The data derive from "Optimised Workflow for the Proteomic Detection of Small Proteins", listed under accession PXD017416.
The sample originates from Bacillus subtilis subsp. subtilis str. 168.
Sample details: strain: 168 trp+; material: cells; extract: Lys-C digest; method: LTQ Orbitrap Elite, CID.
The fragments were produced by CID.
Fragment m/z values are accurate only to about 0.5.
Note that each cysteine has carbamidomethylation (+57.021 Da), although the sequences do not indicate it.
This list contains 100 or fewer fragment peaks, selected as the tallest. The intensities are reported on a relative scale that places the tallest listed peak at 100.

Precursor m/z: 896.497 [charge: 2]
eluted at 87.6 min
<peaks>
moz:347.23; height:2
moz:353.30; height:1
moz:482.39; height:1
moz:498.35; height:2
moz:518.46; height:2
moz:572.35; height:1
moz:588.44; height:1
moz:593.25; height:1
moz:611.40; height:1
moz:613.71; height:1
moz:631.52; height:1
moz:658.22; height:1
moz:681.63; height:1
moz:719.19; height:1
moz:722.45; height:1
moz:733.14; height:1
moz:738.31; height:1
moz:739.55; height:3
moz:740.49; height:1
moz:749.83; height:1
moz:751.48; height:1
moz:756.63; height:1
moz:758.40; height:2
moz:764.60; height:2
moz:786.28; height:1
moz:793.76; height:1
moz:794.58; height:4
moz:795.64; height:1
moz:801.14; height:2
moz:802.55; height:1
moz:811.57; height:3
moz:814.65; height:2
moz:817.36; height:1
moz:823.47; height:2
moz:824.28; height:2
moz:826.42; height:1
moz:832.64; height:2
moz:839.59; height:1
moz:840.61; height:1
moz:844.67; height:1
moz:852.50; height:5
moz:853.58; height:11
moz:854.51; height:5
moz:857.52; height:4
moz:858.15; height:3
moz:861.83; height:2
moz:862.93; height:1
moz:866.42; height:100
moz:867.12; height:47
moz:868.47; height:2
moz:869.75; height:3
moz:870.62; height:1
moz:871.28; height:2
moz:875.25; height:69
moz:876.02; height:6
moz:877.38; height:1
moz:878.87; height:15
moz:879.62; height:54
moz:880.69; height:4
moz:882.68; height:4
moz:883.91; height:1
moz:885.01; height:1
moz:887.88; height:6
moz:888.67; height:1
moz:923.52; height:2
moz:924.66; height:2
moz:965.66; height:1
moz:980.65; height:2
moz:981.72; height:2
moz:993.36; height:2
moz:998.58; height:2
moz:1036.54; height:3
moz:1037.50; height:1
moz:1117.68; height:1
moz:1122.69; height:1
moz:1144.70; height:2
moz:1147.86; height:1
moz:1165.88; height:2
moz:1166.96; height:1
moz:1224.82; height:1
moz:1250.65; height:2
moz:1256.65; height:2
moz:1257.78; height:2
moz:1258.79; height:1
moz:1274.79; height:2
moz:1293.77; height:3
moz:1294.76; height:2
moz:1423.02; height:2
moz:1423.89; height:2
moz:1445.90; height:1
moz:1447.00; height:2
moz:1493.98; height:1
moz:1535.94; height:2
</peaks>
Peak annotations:
mz,ion
518.46,y4
794.58,y6
923.52,y7
1293.77,y10
1535.94,y12
869.75,b7
998.58,b8
1274.79,b10
739.55,b6-NH3
852.50,b7-NH3
1257.78,b10-NH3
740.49,b6-NH3 13C
795.64,y6 13C
870.62,b7 13C
1258.79,b10-NH3 13C
1294.76,y10 13C
Suggested sequence: QKLEQELEYLK[Carbamyl]TVK
P(correct): 0.40